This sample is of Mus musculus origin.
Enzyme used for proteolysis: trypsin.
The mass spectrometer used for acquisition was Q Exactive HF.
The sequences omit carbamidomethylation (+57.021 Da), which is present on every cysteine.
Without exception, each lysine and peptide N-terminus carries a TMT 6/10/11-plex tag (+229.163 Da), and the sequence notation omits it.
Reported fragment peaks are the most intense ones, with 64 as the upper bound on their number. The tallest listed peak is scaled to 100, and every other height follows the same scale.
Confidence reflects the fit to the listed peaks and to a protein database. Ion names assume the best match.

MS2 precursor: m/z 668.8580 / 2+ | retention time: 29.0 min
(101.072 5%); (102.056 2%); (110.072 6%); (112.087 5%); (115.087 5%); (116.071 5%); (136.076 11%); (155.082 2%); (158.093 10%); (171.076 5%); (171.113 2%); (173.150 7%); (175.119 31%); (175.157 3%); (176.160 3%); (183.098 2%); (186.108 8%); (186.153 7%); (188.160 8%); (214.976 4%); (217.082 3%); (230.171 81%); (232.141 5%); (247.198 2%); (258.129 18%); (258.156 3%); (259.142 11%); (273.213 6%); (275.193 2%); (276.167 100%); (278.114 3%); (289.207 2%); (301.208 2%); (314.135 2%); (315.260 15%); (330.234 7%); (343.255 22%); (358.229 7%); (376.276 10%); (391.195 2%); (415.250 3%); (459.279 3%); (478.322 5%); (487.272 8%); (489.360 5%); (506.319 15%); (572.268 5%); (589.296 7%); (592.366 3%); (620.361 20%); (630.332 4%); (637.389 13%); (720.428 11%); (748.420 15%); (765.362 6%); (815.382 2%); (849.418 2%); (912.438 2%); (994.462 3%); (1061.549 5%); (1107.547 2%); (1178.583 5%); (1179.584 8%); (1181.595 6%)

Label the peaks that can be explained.
175.119 y1 +R; 276.167 y2 +T; 391.195 y3 +D; 589.296 y5 +PT; 994.462 y8 +YNQ; 343.255 b1 +L; 506.319 b2 +Y; 620.361 b3 +N; 748.420 b4 +Q; 1061.549 b7 +PTD; 158.093 y1-NH3; 258.156 y2-H2O; 259.142 y2-NH3; 572.268 y5-NH3; 315.260 a1; 478.322 a2; 592.366 a3; 720.428 a4; 217.082 internal-TD; 278.114 internal-YN; 314.135 internal-PTD; 101.072 immonium Q; 112.087 immonium R-NH3; 136.076 immonium Y; 230.171 intact tag

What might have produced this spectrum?
  LYNQPTDTR: 99%

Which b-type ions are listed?
b1, b2, b3, b4 and b7.

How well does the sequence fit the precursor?
Since the calculated m/z is 668.8566, the error works out to +2.2 ppm.